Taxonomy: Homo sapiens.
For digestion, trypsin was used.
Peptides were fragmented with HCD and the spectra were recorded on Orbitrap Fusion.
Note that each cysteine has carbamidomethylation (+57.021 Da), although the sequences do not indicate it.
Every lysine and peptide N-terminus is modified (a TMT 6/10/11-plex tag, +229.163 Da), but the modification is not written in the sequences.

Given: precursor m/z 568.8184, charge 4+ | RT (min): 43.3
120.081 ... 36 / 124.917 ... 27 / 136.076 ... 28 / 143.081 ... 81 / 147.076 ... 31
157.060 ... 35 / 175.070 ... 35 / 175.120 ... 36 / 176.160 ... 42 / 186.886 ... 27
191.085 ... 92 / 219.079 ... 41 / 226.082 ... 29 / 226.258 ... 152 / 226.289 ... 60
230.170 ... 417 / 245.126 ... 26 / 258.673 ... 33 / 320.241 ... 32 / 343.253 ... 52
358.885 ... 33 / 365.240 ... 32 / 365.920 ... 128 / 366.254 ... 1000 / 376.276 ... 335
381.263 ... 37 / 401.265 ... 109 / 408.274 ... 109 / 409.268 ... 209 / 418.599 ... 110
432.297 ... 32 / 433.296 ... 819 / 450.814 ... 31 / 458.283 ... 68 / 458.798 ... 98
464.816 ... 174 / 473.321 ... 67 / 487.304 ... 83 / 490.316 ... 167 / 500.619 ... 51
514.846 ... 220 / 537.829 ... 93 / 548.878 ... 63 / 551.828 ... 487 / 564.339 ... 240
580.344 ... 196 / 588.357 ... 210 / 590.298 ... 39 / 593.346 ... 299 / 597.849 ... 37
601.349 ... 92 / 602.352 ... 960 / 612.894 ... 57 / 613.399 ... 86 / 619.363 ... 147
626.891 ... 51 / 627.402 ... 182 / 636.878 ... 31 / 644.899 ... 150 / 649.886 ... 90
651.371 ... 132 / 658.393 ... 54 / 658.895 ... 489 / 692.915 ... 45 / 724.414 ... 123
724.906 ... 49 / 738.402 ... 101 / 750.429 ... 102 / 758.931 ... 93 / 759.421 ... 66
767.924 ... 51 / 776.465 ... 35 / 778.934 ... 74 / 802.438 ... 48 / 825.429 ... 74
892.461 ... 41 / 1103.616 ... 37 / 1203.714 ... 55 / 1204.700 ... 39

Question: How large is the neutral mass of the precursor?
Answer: Neutral mass = 4 × (m/z − 1.00728) = 2271.244 Da.

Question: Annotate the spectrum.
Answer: 376.276 y1; 433.296 y2; 564.339 y3; 651.371 y4; 738.402 y5; 825.429 y6; 343.253 b1; 458.798 b4++; 487.304 b5++; 551.828 b6++; 602.352 b7++; 658.895 b8++; 724.414 b9++; 767.924 b10++; 593.346 b7-H2O++; 649.886 b8-H2O++; 758.931 b10-H2O++; 759.421 b10-NH3++; 802.438 b11-H2O++; 147.076 internal SS-CO; 157.060 internal SS-H2O; 175.070 internal SS; 191.085 internal MS-CO; 219.079 internal MS; 230.170 tag ion

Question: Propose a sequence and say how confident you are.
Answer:
  LKSEGETIMSSSMGK (99%)